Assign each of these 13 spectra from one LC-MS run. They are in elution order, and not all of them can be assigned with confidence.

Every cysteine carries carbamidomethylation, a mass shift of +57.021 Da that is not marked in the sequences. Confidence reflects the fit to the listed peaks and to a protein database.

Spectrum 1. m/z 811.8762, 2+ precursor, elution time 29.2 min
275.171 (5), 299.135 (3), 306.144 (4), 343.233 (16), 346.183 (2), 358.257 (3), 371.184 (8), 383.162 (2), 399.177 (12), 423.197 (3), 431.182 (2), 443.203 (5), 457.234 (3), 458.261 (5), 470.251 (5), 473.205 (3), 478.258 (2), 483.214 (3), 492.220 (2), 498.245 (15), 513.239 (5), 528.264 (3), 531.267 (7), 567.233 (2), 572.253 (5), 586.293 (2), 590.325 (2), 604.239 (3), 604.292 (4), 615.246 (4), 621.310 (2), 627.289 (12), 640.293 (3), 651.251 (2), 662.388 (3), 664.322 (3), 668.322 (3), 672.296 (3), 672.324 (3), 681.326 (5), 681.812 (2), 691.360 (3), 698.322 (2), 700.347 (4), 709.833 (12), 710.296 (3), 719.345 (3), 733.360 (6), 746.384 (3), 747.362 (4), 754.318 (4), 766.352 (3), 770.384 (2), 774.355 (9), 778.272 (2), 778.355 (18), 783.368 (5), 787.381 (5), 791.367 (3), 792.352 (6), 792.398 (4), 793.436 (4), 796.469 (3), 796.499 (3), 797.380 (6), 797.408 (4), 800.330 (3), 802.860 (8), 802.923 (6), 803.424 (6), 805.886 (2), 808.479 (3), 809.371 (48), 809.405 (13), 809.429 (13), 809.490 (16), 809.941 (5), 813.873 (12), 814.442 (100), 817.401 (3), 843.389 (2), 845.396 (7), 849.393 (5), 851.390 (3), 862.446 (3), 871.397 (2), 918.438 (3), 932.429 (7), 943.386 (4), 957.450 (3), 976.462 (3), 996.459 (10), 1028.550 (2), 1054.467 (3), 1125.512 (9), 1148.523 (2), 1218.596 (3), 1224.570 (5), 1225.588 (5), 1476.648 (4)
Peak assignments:
275.171	y(2)
604.292	y(5)
778.355	y(7)
849.393	y(8)
996.459	y(9)
1125.512	y(10)
1224.570	y(11)
681.326	y(12)^2
709.833	y(13)^2
783.368	y(14)^2
399.177	b(4)
498.245	b(5)
627.289	b(6)
774.355	b(7)
845.396	b(8)
423.197	b(8)^2
932.429	b(9)
1476.648	b(14)
457.234	y(4)-18
371.184	a(4)
470.251	a(5)
817.401	a(8)
802.860	precursor-18^2
306.144	internal FAS
Best match: GFGHVEFASSEEAQK 0.99
Chemical formula: C71H103N19O25; Precursor mass error: +0.4 ppm; Observed mass: 1621.738 Da

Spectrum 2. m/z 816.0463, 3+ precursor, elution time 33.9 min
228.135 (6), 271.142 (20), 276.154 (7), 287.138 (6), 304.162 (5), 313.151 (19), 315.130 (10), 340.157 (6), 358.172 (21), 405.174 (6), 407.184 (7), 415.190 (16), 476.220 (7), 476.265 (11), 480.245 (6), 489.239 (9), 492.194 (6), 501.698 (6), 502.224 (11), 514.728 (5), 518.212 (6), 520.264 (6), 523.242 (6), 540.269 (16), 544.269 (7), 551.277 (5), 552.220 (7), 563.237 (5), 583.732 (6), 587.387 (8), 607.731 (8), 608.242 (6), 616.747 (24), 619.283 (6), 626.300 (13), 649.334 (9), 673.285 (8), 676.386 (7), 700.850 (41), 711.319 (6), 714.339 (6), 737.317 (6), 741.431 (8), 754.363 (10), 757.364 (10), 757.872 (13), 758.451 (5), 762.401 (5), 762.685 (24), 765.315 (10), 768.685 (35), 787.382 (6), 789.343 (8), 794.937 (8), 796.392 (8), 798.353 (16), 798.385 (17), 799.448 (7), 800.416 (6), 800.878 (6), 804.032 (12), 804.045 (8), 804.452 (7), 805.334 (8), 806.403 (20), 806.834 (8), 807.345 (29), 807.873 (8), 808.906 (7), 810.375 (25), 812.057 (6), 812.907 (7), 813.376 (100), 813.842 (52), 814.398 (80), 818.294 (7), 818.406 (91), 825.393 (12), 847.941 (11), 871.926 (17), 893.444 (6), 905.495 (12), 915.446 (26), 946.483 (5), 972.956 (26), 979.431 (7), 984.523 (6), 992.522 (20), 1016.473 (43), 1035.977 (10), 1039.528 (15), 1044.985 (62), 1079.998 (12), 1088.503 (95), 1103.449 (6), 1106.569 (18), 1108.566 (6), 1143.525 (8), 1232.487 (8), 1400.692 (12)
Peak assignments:
489.239	y(4)
626.300	y(5)
825.393	y(7)
1039.528	y(9)
520.264	y(9)^2
1400.692	y(12)
700.850	y(12)^2
757.872	y(13)^2
814.398	y(14)^2
871.926	y(15)^2
915.446	y(16)^2
972.956	y(17)^2
1016.473	y(18)^2
1044.985	y(19)^2
1088.503	y(20)^2
768.685	y(21)^3
271.142	b(3)
358.172	b(4)
415.190	b(5)
502.224	b(6)
979.431	b(19)^2
1035.977	y(19)-18^2
1079.998	y(20)-17^2
1143.525	y(21)-18^2
340.157	b(4)-18
810.375	precursor-17^3
313.151	internal NPT
315.130	internal AQD
Best match: AAQSGSDSDLNPTYTIQAHAQDR 0.99
Chemical formula: C100H156N32O40; Precursor mass error: +0.6 ppm; Observed mass: 2445.117 Da

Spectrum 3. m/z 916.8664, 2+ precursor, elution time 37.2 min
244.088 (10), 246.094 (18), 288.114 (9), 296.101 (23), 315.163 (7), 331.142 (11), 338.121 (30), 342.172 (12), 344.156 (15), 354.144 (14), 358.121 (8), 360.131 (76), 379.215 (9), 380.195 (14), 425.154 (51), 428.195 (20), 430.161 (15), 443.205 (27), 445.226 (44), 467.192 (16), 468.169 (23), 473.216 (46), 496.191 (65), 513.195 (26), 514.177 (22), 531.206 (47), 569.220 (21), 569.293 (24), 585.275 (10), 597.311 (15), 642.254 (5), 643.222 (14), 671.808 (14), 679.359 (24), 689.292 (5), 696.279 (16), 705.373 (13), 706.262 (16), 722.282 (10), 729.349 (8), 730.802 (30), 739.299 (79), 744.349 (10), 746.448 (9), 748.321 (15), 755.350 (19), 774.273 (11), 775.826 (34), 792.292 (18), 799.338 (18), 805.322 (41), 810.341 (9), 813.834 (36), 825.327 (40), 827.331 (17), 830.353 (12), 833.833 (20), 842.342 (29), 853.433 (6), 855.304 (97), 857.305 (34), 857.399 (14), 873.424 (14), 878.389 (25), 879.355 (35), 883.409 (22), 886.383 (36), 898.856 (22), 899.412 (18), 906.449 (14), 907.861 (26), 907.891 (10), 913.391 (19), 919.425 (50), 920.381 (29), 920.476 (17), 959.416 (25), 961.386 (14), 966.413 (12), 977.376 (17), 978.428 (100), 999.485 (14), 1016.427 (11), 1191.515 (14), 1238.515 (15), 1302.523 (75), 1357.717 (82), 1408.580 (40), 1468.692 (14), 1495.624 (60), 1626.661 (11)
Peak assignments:
338.121	y(3)
425.154	y(4)
496.191	y(5)
643.222	y(6)
855.304	y(8)
1302.523	y(12)
430.161	b(4)
531.206	b(5)
879.355	b(8)
978.428	b(9)
1408.580	b(13)
1495.624	b(14)
748.321	b(14)^2
1626.661	b(15)
813.834	b(15)^2
842.342	b(16)^2
513.195	b(5)-18
514.177	b(5)-17
961.386	b(9)-17
696.279	b(13)-17^2
739.299	b(14)-18^2
805.322	b(15)-17^2
833.833	b(16)-17^2
288.114	a(3)
907.861	precursor-18^2
Best match: ADENTPNHVPDM[Oxidation]ASMGM 0.99
Chemical formula: C72H113N21O29S3; Precursor mass error: +0.4 ppm; Observed mass: 1831.718 Da

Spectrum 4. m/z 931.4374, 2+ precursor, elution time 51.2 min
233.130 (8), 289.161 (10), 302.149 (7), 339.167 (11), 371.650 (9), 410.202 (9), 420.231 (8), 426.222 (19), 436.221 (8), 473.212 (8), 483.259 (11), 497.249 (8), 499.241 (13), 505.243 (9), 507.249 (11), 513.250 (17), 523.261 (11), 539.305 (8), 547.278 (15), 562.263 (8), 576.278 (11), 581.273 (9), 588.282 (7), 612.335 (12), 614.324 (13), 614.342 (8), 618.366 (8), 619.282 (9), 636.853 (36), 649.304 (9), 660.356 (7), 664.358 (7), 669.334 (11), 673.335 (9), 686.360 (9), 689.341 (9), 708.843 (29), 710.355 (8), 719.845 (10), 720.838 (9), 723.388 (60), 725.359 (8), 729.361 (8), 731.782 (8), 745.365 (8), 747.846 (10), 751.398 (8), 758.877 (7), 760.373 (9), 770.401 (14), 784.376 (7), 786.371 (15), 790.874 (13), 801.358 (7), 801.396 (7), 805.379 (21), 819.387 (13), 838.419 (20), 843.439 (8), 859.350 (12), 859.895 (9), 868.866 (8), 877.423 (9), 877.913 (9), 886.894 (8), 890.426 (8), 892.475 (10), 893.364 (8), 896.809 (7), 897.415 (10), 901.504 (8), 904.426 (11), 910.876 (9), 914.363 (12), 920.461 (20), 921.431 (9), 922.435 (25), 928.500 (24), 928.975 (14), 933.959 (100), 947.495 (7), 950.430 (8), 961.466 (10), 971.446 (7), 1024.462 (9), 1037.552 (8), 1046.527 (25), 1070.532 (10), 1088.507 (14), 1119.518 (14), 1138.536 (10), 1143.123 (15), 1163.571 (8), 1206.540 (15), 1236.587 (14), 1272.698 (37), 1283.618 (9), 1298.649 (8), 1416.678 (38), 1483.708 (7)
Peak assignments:
289.161	y(2)
426.222	y(3)
513.250	y(4)
723.388	y(6)
838.419	y(7)
790.874	y(15)^2
819.387	y(16)^2
436.221	b(5)
523.261	b(6)
1024.462	b(11)
505.243	b(6)-18
562.263	b(7)-18
893.364	b(10)-18
922.435	precursor-18^2
Best match: [Gln->pyro-Glu]-QLGPGSGDDTLDPLSHNR 0.99
Chemical formula: C77H120N24O30; Precursor mass error: +0.0 ppm; Observed mass: 1860.860 Da

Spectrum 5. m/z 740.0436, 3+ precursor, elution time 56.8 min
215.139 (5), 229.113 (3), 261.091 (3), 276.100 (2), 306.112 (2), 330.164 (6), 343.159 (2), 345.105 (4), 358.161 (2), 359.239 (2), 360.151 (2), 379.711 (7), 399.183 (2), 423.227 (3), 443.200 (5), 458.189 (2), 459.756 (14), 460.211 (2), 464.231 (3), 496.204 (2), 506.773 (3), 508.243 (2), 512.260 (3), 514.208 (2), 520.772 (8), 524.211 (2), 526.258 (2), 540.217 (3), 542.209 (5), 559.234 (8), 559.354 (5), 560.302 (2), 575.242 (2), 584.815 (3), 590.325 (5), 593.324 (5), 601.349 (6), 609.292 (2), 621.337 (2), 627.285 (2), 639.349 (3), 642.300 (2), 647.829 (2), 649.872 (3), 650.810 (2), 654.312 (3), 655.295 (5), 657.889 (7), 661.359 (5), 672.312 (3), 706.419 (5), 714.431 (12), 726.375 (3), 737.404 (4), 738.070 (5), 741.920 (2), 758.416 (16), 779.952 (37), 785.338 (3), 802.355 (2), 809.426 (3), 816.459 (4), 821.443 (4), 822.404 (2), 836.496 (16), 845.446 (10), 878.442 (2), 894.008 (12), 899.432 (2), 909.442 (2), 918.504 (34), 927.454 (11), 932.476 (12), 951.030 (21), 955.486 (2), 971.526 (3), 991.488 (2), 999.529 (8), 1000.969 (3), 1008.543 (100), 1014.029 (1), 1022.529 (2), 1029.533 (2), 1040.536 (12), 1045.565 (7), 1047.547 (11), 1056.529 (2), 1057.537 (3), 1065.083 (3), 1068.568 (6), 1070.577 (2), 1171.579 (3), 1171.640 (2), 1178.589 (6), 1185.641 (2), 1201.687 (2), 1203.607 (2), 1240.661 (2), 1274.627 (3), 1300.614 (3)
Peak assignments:
359.239	y(3)
559.354	y(5)
706.419	y(6)
821.443	y(7)
918.504	y(8)
459.756	y(8)^2
1047.547	y(9)
1178.589	y(10)
1022.529	y(18)^2
526.258	b(5)
639.349	b(6)
726.375	b(7)
927.454	b(9)
464.231	b(9)^2
1040.536	b(10)
520.772	b(10)^2
1171.579	b(11)
1300.614	b(12)
650.810	b(12)^2
1029.533	y(9)-18
1274.627	y(11)-17
1014.029	y(18)-17^2
1057.537	y(19)-17^2
621.337	b(6)-18
909.442	b(9)-18
512.260	b(10)-17^2
642.300	b(12)-17^2
Best match: SSLHTISSNLMEPDFSLLAR 0.99
Chemical formula: C96H156N26O32S; Precursor mass error: -0.4 ppm; Observed mass: 2217.109 Da

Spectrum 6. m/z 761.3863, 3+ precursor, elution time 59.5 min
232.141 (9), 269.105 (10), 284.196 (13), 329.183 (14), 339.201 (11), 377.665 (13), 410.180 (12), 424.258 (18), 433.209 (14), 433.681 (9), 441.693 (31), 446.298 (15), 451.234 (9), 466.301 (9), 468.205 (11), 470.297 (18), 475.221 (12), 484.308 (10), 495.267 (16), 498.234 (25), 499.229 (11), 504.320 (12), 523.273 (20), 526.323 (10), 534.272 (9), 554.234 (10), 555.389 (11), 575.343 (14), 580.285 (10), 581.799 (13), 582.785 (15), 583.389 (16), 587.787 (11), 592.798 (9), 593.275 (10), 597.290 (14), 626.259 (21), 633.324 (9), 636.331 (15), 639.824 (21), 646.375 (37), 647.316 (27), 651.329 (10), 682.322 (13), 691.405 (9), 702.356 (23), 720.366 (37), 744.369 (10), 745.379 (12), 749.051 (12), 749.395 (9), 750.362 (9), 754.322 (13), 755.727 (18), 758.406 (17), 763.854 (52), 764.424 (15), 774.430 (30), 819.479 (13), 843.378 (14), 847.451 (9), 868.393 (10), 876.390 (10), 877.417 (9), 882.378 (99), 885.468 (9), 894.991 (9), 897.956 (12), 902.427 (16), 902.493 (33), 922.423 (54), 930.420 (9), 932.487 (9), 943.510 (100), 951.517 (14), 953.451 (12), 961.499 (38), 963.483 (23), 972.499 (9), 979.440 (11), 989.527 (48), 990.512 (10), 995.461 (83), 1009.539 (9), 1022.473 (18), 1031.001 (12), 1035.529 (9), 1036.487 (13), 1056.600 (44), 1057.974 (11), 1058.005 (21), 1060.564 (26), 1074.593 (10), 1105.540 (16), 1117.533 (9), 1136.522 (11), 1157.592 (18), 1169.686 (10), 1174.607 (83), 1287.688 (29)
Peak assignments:
446.298	y(4)
575.343	y(5)
646.375	y(6)
774.430	y(7)
902.493	y(8)
989.527	y(9)
495.267	y(9)^2
1060.564	y(10)
1174.607	y(11)
1287.688	y(12)
269.105	b(2)
626.259	b(5)
754.322	b(6)
377.665	b(6)^2
882.378	b(7)
441.693	b(7)^2
995.461	b(8)
498.234	b(8)^2
647.316	b(11)^2
885.468	y(8)-17
972.499	y(9)-17
682.322	b(12)-17^2
Best match: MHDLEQQIINASQQAESLVK 0.99
Chemical formula: C96H160N28O34S; Precursor mass error: -0.1 ppm; Observed mass: 2281.137 Da

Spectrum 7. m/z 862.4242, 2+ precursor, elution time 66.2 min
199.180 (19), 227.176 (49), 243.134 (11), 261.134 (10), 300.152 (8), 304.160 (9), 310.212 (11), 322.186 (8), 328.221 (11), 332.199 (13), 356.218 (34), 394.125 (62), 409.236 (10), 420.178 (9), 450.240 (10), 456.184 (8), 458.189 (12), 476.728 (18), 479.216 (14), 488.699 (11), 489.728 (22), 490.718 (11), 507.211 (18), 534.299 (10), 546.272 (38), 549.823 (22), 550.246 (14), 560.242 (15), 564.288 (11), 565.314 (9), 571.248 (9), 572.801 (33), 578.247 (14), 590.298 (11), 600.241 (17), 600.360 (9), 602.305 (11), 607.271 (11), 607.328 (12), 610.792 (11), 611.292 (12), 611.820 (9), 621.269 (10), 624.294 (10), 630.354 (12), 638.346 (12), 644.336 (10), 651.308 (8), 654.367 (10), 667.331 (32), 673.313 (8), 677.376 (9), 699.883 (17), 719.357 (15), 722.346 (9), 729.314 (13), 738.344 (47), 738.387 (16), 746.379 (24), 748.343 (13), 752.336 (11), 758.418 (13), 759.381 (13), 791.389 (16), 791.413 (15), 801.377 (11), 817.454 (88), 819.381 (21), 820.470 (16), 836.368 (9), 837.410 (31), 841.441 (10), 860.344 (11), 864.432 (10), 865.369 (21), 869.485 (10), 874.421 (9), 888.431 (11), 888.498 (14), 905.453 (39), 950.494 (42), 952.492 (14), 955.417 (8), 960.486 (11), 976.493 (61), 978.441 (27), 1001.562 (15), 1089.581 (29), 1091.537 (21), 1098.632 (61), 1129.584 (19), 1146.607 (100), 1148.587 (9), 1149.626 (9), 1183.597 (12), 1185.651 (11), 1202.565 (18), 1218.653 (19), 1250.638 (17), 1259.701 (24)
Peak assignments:
322.186	y(2)
450.240	y(3)
564.288	y(4)
677.376	y(5)
791.413	y(6)
905.453	y(7)
976.493	y(8)
1089.581	y(9)
1146.607	y(10)
394.125	b(3)
507.211	b(4)
578.247	b(5)
748.343	b(7)
819.381	b(8)
888.431	y(7)-17
1129.584	y(10)-17
560.242	b(5)-18
801.377	b(8)-18
479.216	a(4)
550.246	a(5)
791.389	a(8)
300.152	internal DLA
Best match: DYDLAGLANNLNQFR 0.99
Chemical formula: C75H114N22O25; Precursor mass error: +0.8 ppm; Observed mass: 1722.834 Da

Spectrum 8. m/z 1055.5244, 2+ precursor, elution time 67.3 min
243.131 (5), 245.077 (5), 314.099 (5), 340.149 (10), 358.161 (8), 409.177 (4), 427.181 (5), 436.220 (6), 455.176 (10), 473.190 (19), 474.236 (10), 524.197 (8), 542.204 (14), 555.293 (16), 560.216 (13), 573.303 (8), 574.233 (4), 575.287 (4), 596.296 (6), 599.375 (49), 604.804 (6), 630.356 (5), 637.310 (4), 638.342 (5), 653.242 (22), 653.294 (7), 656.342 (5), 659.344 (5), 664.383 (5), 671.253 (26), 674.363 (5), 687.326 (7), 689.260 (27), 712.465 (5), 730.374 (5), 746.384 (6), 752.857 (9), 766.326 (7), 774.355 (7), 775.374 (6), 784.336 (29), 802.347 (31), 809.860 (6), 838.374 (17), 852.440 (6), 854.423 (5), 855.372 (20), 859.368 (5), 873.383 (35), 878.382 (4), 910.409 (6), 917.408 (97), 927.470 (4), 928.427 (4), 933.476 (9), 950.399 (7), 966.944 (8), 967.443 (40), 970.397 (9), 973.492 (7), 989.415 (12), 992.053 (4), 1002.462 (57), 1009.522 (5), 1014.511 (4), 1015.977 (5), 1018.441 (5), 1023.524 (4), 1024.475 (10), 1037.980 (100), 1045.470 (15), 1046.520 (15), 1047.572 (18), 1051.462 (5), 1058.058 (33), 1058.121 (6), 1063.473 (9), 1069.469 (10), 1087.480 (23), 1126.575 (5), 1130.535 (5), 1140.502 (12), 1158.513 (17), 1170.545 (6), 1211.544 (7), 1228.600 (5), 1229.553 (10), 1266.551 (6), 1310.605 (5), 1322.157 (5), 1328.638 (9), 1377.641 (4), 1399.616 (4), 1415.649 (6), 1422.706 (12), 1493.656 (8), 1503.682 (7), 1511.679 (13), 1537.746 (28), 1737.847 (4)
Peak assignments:
599.375	y(5)
712.465	y(6)
1047.572	y(9)
1422.706	y(12)
1537.746	y(13)
1737.847	y(15)
933.476	y(16)^2
474.236	b(4)
573.303	b(5)
950.399	b(8)
1063.473	b(9)
1511.679	b(13)
555.293	b(5)-18
1045.470	b(9)-18
1266.551	b(11)-17
1493.656	b(13)-18
1023.524	precursor-64^2
1046.520	precursor-18^2
Best match: MLQTVDDM[Oxidation]LGYDIPELLK 0.99
Chemical formula: C93H152N20O31S2; Precursor mass error: -1.5 ppm; Observed mass: 2109.034 Da

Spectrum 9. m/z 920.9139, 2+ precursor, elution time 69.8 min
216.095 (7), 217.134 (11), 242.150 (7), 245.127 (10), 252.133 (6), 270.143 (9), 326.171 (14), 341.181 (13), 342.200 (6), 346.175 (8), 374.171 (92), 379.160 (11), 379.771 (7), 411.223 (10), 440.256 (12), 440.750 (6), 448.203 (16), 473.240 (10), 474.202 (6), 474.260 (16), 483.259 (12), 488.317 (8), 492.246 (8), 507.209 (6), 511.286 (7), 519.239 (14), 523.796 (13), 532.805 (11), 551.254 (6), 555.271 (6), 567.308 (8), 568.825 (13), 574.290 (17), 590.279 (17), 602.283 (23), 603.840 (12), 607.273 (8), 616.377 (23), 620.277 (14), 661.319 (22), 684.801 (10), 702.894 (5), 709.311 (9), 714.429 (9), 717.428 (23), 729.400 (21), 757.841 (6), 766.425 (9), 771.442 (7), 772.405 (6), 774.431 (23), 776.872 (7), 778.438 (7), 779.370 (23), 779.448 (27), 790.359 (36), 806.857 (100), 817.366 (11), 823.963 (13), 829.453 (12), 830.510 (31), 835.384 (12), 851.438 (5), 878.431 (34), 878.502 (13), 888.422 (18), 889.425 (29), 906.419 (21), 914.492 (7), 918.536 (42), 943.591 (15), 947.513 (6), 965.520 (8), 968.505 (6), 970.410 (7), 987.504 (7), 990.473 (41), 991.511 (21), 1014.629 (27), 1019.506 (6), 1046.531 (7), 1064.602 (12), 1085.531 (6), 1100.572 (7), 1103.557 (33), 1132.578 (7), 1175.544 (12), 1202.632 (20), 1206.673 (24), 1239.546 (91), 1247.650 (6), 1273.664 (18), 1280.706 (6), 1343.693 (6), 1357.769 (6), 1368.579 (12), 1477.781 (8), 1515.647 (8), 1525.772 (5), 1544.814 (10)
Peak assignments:
970.410	y(7)
1239.546	y(10)
620.277	y(10)^2
1368.579	y(11)
684.801	y(11)^2
1515.647	y(12)
806.857	y(13)^2
326.171	b(3)
473.240	b(4)
602.283	b(5)
1175.544	y(10)-64
574.290	a(5)
Best match: DLPFEPTADFWEAM[Oxidation]R 0.90
Chemical formula: C84H117N19O26S; Precursor mass error: -0.3 ppm; Observed mass: 1839.813 Da

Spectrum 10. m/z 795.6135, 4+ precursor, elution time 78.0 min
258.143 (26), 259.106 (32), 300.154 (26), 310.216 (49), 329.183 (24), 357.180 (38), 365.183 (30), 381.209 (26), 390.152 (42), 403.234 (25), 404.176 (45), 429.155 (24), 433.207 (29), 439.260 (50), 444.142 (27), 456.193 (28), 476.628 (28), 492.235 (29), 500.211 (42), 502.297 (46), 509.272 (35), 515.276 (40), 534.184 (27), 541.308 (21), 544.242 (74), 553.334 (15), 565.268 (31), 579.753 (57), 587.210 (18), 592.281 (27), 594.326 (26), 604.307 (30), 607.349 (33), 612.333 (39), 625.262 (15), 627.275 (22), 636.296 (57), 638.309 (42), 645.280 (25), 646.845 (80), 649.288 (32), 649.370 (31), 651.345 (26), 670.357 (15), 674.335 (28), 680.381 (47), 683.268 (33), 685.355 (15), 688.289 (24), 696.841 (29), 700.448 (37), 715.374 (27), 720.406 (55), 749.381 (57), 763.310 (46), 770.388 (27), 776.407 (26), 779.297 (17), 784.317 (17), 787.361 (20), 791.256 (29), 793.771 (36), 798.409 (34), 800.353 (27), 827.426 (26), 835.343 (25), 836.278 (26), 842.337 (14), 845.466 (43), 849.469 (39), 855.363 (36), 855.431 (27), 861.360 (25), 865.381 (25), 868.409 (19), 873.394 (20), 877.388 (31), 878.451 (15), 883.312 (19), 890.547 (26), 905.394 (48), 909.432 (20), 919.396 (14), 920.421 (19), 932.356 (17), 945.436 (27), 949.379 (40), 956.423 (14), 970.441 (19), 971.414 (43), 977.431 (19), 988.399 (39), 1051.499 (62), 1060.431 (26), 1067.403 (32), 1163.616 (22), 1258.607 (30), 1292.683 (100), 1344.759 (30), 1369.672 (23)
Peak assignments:
365.183	y(3)
565.268	y(5)
636.296	y(6)
749.381	y(7)
1051.499	y(10)
873.394	b(8)
988.399	b(9)
977.431	y(9)-17
638.309	y(12)-18^2
784.317	b(7)-18
855.363	b(8)-18
Best match: EVEDSELADVAAVSAGNNDEIGNMIAEAMSK 0.60
Observed mass: 3178.425 Da

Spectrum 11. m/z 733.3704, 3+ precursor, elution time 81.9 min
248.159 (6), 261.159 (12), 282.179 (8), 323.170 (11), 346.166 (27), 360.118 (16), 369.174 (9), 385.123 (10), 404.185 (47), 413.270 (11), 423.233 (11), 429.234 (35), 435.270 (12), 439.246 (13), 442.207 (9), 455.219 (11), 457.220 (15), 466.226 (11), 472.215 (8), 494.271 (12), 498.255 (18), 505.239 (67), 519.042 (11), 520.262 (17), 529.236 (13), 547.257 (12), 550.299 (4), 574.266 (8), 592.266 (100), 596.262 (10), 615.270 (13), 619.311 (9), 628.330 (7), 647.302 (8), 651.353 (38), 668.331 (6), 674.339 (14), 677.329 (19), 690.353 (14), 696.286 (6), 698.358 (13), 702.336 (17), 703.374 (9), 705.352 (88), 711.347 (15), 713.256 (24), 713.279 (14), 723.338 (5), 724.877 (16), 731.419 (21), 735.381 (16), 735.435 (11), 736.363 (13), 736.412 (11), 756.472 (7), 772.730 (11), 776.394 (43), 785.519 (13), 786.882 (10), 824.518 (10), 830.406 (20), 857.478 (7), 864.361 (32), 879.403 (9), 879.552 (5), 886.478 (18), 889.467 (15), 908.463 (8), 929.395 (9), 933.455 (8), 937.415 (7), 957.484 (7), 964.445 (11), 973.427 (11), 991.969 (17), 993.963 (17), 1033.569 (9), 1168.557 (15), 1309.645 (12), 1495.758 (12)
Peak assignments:
404.185	y(4)
505.239	y(5)
592.266	y(6)
705.352	y(7)
776.394	y(8)
889.467	y(9)
724.877	y(14)^2
429.234	b(4)
1309.645	b(12)
574.266	y(6)-18
498.255	b(5)-18
282.179	internal PAL
Best match: DVLTSFSPALDYLALSTGDGR 0.90
Chemical formula: C97H152N24O34; Precursor mass error: -0.4 ppm; Observed mass: 2197.089 Da

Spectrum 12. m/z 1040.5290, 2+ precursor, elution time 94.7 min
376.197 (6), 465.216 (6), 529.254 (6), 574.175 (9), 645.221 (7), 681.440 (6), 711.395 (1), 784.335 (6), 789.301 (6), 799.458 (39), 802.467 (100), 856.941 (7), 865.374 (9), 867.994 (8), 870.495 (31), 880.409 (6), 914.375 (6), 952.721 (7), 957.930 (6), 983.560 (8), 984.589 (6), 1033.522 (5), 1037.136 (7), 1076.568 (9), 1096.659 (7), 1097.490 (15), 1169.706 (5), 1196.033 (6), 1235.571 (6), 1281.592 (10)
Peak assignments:
799.458	y(7)
870.495	y(8)
983.560	y(9)
1096.659	y(10)
802.467	y(15)^2
867.994	y(16)^2
574.175	b(5)
1097.490	b(10)
1281.592	b(12)
Best match: DDDMPPIEAILAPLEAELK 0.90
Chemical formula: C92H150N20O32S; Precursor mass error: -0.5 ppm; Observed mass: 2079.043 Da

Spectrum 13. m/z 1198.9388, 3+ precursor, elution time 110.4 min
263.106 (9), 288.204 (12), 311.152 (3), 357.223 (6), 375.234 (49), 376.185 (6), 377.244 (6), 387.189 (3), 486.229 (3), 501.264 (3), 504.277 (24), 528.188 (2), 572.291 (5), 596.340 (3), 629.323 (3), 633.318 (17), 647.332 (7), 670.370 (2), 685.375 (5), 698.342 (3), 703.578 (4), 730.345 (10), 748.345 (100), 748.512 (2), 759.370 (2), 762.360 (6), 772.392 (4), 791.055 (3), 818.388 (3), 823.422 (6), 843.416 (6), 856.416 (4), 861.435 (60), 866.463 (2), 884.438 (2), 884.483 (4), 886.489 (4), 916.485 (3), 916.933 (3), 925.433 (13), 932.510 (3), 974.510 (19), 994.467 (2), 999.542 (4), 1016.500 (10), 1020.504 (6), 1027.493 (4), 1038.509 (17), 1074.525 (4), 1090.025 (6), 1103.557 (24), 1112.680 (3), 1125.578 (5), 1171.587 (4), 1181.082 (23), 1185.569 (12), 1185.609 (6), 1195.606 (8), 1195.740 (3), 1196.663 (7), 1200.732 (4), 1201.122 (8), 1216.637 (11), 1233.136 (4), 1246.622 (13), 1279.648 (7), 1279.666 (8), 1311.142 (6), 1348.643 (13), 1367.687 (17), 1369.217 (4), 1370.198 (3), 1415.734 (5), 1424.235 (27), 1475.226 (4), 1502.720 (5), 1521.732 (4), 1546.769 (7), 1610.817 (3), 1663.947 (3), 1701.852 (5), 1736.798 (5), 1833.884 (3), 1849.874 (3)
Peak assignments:
288.204	y(2)
375.234	y(3)
504.277	y(4)
633.318	y(5)
748.345	y(6)
861.435	y(7)
974.510	y(8)
1103.557	y(9)
1216.637	y(10)
376.185	b(3)
647.332	b(6)
762.360	b(7)
925.433	b(8)
1038.509	b(9)
1185.569	b(10)
1348.643	b(11)
1736.798	b(15)
1849.874	b(16)
357.223	y(3)-18
843.416	y(7)-18
629.323	b(6)-18
1020.504	b(9)-18
1502.720	b(13)-18
387.189	internal GTLD
Best match: DFIGTLDYIFYTADTLTVESLLELLDEESLR 0.99
Chemical formula: C164H252N34O56; Precursor mass error: +0.8 ppm; Observed mass: 3593.795 Da

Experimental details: Sample species: Arabidopsis thaliana. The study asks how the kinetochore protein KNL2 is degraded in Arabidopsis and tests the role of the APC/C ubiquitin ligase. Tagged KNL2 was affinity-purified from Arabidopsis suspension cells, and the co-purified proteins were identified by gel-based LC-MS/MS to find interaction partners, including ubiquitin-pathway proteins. Recorded for this sample: extract: IgG bead affinity purification, in-gel tryptic digest. For digestion, trypsin was used. MS used: maXis.